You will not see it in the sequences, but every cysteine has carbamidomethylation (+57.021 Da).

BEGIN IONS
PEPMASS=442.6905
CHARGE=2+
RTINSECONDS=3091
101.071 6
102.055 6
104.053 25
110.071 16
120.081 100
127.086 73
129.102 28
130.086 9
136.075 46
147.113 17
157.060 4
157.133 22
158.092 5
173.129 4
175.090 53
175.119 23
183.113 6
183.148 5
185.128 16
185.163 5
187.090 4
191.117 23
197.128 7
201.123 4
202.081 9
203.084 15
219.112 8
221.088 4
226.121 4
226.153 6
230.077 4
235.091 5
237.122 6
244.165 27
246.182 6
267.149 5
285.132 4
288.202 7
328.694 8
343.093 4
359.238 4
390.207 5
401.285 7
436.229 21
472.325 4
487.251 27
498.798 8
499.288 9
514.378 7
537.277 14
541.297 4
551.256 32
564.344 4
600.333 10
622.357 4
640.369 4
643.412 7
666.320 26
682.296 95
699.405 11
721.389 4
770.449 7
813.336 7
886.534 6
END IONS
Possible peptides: {"AMMDNFR": 0.99}
Precursor error: -1.8 ppm
Explained intensity: 39%
Bond coverage: 5 of 6
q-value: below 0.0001
Observed mass: 883.366 Da
Order not shown by the fragments: N5-F6
Interpreted peaks: y1 = 175.119, y3 = 436.229, y4 = 551.256, y5 = 682.296, y6 = 813.336, b2 = 203.084, y1-NH3 = 158.092, a2 = 175.090, imm M = 104.053, imm F = 120.081

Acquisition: Proteolysis: trypsin. Spectra were acquired by HCD fragmentation; the instrument was Orbitrap Exploris 480.